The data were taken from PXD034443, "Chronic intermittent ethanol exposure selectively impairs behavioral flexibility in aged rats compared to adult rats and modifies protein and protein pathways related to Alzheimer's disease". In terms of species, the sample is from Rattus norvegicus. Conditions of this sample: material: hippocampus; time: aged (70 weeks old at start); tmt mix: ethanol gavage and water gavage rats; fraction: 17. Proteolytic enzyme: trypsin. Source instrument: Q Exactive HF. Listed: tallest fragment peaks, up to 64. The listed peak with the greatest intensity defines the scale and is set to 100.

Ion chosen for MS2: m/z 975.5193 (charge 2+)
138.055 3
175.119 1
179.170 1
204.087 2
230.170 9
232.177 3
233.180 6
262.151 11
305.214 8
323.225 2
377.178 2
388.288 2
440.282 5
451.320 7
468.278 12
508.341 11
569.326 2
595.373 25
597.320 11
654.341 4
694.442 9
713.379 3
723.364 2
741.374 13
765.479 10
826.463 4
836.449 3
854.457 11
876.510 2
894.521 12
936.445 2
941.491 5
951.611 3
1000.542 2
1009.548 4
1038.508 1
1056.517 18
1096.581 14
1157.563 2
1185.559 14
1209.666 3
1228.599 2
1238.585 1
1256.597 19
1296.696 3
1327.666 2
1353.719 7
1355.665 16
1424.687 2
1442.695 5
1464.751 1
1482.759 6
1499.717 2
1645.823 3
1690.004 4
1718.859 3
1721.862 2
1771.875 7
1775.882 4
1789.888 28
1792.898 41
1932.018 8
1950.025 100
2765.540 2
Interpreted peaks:
451.320: y1 +K(+304.21)
508.341: y2 +G
595.373: y3 +S
694.442: y4 +V
765.479: y5 +A
894.521: y6 +E
1009.548: y7 +D
1096.581: y8 +S
1209.666: y9 +I
1296.696: y10 +S
1353.719: y11 +G
1482.759: y12 +E
468.278: b1 +(+304.21)-Y
597.320: b2 +E
654.341: b3 +G
741.374: b4 +S
854.457: b5 +I
941.491: b6 +S
1056.517: b7 +D
1185.559: b8 +E
1256.597: b9 +A
1355.665: b10 +V
1442.695: b11 +S
1499.717: b12 +G
876.510: y6-H2O
1464.751: y12-H2O
723.364: b4-H2O
836.449: b5-H2O
1038.508: b7-H2O
1238.585: b9-H2O
1424.687: b11-H2O
440.282: a1
569.326: a2
713.379: a4
826.463: a5
1157.563: a8
1228.599: a9
1327.666: a10
1950.025: prec
305.214: cleaved tag
Plausible peptides: {"(+304.21)-YEGSISDEAVSGK(+304.21)": "very high"}
Molecular formula: C72[13C]14H138N16[15N]4O30 | Precursor error: +0.1 ppm | Matched intensity: 72% | Cleavages seen: 12 of 12 | Measured neutral mass: 1949.024 Da | Order not fixed by the main ion series: none